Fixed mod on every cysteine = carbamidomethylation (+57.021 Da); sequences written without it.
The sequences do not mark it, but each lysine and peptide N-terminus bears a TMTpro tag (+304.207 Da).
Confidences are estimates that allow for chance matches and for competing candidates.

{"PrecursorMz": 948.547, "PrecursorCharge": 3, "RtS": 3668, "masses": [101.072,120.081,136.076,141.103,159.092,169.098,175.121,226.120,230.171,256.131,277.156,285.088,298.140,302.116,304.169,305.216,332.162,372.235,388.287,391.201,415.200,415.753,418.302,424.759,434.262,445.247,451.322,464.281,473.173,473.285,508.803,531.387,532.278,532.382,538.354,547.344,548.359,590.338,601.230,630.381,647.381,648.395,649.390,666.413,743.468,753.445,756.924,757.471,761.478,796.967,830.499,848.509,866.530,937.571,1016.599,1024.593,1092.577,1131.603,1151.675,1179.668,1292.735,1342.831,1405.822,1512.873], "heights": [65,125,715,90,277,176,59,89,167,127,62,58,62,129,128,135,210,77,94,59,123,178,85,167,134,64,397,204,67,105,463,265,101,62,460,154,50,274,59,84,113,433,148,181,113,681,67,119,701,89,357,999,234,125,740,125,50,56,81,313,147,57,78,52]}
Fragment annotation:
  451.322 y1
  538.354 y2
  666.413 y3
  753.445 y4
  866.530 y5
  937.571 y6
  1024.593 y7
  434.262 b1
  547.344 b2
  648.395 b3
  761.478 b4
  848.509 b5
  1016.599 b7
  1179.668 b8
  1292.735 b9
  1405.822 b10
  649.390 y3-NH3
  424.759 y5-H2O++
  630.381 b3-H2O
  743.468 b4-H2O
  830.499 b5-H2O
  1151.675 a8
  141.103 internal-PA-CO
  169.098 internal-PA
  256.131 internal-SPA
  277.156 internal-YL
  302.116 internal-WD
  332.162 internal-PAY
  415.200 internal-LWD
  445.247 internal-PAYL
  101.072 imm(Q)
  136.076 imm(Y)
  159.092 imm(W)
  305.216 whole tag
Sequence: ELTISPAYLLWDLSAISQSK
Match confidence: 99%
PTMs: only the fixed ones; Calculated monoisotopic mass: 2842.5977 Da; Protein: N-acetylglucosamine-1-phosphotransferase subunits alpha/beta (Gnptab, Q69ZN6); Location: 294-313; Organism: Mus musculus; Precursor neutral mass: 2842.619 Da

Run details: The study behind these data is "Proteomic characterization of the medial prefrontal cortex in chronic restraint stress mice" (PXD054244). In terms of species, the sample is from Mus musculus. Sample conditions: material: medial prefrontal cortex. Protein digestion was performed with trypsin. These spectra were measured on Orbitrap Fusion Lumos.